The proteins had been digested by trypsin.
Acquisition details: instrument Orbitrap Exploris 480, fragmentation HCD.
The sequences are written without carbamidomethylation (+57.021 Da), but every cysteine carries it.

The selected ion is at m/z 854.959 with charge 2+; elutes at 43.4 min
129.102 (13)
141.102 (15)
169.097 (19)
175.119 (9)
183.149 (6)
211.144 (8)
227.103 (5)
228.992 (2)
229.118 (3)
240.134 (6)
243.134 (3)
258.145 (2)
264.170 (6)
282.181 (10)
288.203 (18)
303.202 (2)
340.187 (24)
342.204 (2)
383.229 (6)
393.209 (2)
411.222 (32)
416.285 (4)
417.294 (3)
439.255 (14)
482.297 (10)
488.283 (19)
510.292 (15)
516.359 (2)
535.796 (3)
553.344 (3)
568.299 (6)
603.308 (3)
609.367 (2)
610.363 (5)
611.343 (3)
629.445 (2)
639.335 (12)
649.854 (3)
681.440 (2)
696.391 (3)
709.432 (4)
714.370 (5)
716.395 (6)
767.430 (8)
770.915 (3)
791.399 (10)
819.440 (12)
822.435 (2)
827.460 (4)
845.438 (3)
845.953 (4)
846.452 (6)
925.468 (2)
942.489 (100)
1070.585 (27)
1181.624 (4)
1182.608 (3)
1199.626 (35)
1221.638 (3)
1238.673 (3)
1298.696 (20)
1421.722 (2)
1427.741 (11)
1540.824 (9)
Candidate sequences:
1. APLEVEKPELDAEIR: confident
Calculated mass: 1707.9043 Da
Intensity explained: 89%
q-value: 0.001
Measured neutral mass: 1707.903 Da
Fragment matches:
129.102 (13) = ?
141.102 (15) = a2
169.097 (19) = b2
175.119 (9) = y1
183.149 (6) = PL-CO internal
211.144 (8) = PL internal
227.103 (5) = PE internal
228.992 (2) = ?
229.118 (3) = EV internal
240.134 (6) = EK-H2O internal
243.134 (3) = LE internal
258.145 (2) = EK internal
264.170 (6) = b3-H2O
282.181 (10) = b3
288.203 (18) = y2
303.202 (2) = ?
340.187 (24) = PLE internal
342.204 (2) = LEV internal
383.229 (6) = a4
393.209 (2) = b4-H2O
411.222 (32) = b4
416.285 (4) = ?
417.294 (3) = ?
439.255 (14) = PLEV internal
482.297 (10) = a5
488.283 (19) = y4
510.292 (15) = b5
516.359 (2) = ?
535.796 (3) = y9^2
553.344 (3) = ?
568.299 (6) = PLEVE internal
603.308 (3) = y5
609.367 (2) = ?
610.363 (5) = ?
611.343 (3) = a6
629.445 (2) = ?
639.335 (12) = b6
649.854 (3) = y11^2
681.440 (2) = ?
696.391 (3) = PLEVEK internal
709.432 (4) = ?
714.370 (5) = y12^2
716.395 (6) = y6
767.430 (8) = b7
770.915 (3) = y13^2
791.399 (10) = ?
819.440 (12) = y14^2
822.435 (2) = ?
827.460 (4) = ?
845.438 (3) = y7
845.953 (4) = p-H2O^2
846.452 (6) = p-NH3^2
925.468 (2) = y8-NH3
942.489 (100) = y8
1070.585 (27) = y9
1181.624 (4) = y10-H2O
1182.608 (3) = y10-NH3
1199.626 (35) = y10
1221.638 (3) = b11
1238.673 (3) = ?
1298.696 (20) = y11
1421.722 (2) = b13
1427.741 (11) = y12
1540.824 (9) = y13